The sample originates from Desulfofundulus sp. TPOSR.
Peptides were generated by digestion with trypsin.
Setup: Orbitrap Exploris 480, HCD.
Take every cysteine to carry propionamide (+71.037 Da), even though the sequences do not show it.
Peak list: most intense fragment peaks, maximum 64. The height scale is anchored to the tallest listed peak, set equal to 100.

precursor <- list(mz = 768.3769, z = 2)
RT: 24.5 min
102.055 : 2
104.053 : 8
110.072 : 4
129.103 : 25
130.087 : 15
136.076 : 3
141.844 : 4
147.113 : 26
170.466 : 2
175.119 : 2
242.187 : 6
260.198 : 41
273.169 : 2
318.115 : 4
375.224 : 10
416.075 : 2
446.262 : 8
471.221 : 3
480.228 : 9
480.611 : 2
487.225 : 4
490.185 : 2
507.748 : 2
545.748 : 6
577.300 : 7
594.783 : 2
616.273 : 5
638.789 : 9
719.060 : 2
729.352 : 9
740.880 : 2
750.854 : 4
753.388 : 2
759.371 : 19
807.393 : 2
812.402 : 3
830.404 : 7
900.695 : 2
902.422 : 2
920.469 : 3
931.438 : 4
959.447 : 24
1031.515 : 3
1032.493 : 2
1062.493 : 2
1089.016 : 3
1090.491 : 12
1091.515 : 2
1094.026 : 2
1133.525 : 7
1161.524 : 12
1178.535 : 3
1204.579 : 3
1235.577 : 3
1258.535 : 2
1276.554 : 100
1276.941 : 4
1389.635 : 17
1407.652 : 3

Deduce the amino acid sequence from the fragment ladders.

The precursor is at m/z 768.3769, its charge is 2+, and its neutral mass is 1534.739 Da.

y ladder, read from the C-terminal end, beginning with water plus a proton (19.018):
y1 147.113: +128.095 = K
y2 260.198: +113.085 = L/I
y3 375.224: +115.026 = D
y4 446.262: +71.038 = A
y5 577.300: +131.038 = M
y7 807.393: +230.093 = a gap that fits E + T, or M + V (order open)
y8 920.469: +113.076 = L/I
y(n) 1235.577: +315.108 = a gap that fits E + W (order open)
Beyond the last y ion, up to the whole peptide (MH+): 300.17 = an unassigned stretch

b-ion series, N-terminus onward, starting at 1.007 (a proton):
b(n) 487.225: +486.218 = an unassigned stretch
b(n) 616.273: +129.048 = E
b(n) 729.352: +113.079 = L/I
b(n) 830.404: +101.052 = T
b(n) 959.447: +129.043 = E
b(n) 1090.491: +131.044 = M
b(n) 1161.524: +71.033 = A
b(n) 1276.554: +115.030 = D
b(n) 1389.635: +113.081 = L/I
Last b ion to whole peptide (MH+, less water): 128.10 = K

The complement of y 1235.577 lies 186.05 from b 487.225: a gap that fits A + D, or E + G (order open)

What the steps support is {300.17}{186.05}ELTEMADLK; they leave the rest open. Mass does not tell L from I, so L stands for either.

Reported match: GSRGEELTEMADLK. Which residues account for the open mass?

The gap of 300.17 is GSR, calculated 300.155.
The gap of 186.05 is GE, calculated 186.064.
The whole peptide comes to 1534.730 Da, against 1534.739 measured.

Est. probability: 99%
Ions assigned:
- 102.055: immonium E
- 104.053: immonium M
- 129.103: y1-18
- 130.087: y1-17
- 147.113: y1
- 242.187: y2-18
- 260.198: y2
- 273.169: a3
- 318.115: int(MAD)
- 375.224: y3
- 446.262: y4
- 471.221: b9-18^2+
- 480.228: b9^2+
- 487.225: b5
- 545.748: b10^2+
- 577.300: y5
- 616.273: b6
- 638.789: b12^2+
- 729.352: b7
- 759.371: p-18^2+
- 807.393: y7
- 812.402: b8-18
- 830.404: b8
- 920.469: y8
- 959.447: b9
- 1031.515: y9-18
- 1032.493: y9-17
- 1062.493: a10
- 1090.491: b10
- 1133.525: a11
- 1161.524: b11
- 1235.577: y11
- 1258.535: b12-18
- 1276.554: b12
- 1389.635: b13